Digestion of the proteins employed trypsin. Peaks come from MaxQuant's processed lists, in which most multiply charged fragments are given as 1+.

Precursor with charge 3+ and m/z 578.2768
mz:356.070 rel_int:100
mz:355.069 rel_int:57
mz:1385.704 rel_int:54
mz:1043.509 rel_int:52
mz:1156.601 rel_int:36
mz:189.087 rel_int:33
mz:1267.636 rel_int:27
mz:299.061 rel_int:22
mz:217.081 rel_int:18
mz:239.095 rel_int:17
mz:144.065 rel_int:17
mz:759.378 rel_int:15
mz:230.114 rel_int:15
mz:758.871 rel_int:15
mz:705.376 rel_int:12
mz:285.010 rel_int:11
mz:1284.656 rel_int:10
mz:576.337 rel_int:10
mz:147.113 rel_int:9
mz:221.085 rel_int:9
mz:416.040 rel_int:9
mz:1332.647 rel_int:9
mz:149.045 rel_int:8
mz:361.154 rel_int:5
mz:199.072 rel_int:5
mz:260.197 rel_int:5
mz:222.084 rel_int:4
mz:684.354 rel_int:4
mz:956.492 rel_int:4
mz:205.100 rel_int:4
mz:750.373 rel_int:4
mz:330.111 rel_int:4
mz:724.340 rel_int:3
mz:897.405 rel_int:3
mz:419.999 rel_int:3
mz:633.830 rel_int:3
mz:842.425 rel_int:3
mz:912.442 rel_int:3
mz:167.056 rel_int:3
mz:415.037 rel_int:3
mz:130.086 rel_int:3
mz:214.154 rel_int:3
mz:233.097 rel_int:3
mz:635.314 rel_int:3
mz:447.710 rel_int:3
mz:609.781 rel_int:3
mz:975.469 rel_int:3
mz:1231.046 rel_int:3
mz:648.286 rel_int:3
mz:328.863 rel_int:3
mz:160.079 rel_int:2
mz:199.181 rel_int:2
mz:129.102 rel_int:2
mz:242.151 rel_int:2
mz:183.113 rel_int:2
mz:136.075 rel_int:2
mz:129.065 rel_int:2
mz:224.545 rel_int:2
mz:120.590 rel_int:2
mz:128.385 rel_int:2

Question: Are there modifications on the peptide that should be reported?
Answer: No modification to report.

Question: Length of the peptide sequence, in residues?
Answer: 15 amino acid residues.

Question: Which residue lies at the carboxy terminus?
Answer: Lysine [K].

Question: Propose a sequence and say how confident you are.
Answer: DTMTQISNHETSQLK
ID confidence: 99%
Other contenders: -

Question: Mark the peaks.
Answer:
147.113 y(1) +K
260.197 y(2) +L
576.337 y(5) +TSQ
705.376 y(6) +E
842.425 y(7) +H
956.492 y(8) +N
1043.509 y(9) +S
1156.601 y(10) +I
1284.656 y(11) +Q
1385.704 y(12) +T
758.871 y(13)^2 +M
217.081 b(2) +DT
129.102 y(1)-H2O
130.086 y(1)-NH3
1267.636 y(11)-NH3
633.830 y(11)-H2O^2
684.354 y(12)-H2O^2
750.373 y(13)-NH3^2
199.072 b(2)-H2O
330.111 b(3)-H2O
189.087 a(2)
205.100 int. TM-CO
214.154 int. QI-CO
230.114 int. TQ
233.097 int. TM
242.151 int. QI
361.154 int. MTQ
759.378 y(13)^2 13C

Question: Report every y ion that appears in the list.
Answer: y1, y2, y5, y6, y7, y8, y9, y10, y11, y12 and y13.

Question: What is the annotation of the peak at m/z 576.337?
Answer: m/z 576.337 = y(5); the last 5 residues (TSQLK), charge 1+.